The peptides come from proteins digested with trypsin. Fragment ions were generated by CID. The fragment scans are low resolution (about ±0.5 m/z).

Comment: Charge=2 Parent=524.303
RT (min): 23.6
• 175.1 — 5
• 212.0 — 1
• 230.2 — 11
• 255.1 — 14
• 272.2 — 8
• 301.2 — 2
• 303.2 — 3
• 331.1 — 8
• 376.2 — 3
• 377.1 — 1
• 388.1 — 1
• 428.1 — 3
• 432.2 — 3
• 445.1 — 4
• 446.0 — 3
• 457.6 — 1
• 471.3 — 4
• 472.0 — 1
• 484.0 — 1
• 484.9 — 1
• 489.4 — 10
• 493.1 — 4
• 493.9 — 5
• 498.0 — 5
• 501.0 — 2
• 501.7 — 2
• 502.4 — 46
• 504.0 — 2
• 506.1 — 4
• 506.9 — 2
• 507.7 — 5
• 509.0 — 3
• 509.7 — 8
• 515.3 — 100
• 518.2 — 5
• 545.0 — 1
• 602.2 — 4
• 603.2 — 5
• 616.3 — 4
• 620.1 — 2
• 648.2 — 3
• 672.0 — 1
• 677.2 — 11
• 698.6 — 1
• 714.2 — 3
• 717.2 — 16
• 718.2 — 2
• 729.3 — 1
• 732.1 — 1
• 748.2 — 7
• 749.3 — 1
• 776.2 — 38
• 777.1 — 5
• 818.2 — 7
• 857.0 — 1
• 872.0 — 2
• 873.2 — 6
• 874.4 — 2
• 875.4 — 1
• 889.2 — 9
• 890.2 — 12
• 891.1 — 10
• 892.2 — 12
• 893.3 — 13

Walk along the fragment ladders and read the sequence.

The neutral mass is 1046.591 Da for the 2+ precursor at m/z 524.303.

In the y series, reading runs from the C-terminus and begins at water plus a proton (19.018):
y1 175.1: +156.1 = R
y2 272.2: +97.1 = P
y ion 428.1: +155.9 = a gap that fits R, or G + V (order open)
y ion 616.3: +188.2 = a gap that fits G + M, or S + T (order open)
y ion 717.2: +100.9 = T
Step from the final y ion to the whole peptide (MH+): 330.4 = T with the terminal +229.16

b-ion series, N-terminus onward, starting at 1.007 (a proton):
b1 331.1: +330.1 = T with the terminal +229.16
b2 432.2: +101.1 = T
b4 620.1: +187.9 = a gap that fits G + M, or S + T (order open)
b5 677.2: +57.1 = G
b6 776.2: +99.0 = V
b7 873.2: +97.0 = P
Gap between the last b ion and the whole peptide (MH+, less water): 156.4 = R

Partial sequence: [TMT6plex]-TT[187.9 Da]GVPR.

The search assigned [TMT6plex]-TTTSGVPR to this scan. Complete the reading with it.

187.9: TS, 188.080 by calculation
The peptide's calculated mass is 1046.592 Da.

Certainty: 0.99
Fragment ions: y1 = 175.1, y2 = 272.2, y4 = 428.1, y6 = 616.3, y7 = 717.2, b1 = 331.1, b2 = 432.2, b4 = 620.1, b5 = 677.2, b6 = 776.2, b7 = 873.2, y2-NH3 = 255.1, b4-H2O = 602.2, a1 = 303.2, y7 M+1 = 718.2, b6 M+1 = 777.1, b7 M+1 = 874.4